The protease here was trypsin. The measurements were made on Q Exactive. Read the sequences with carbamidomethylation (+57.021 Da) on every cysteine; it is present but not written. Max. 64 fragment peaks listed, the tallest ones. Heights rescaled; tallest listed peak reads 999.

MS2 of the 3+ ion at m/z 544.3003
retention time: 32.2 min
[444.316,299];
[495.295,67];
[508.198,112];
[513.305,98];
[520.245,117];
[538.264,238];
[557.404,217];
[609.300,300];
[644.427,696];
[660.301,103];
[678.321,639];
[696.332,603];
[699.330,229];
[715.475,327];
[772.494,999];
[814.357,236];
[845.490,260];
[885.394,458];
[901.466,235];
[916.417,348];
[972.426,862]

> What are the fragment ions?
444.316	y4
538.264	b5
557.404	y5
609.300	b6
678.321	b7-H2O
696.332	b7
715.475	y7
772.494	y8
916.417	b9

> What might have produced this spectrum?
AVHTEASYGASLLALK
Conf.: 99%

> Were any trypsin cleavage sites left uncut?
Count: 0.

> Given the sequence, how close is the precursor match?
A theoretical m/z of 544.2982 puts the error at +3.9 ppm.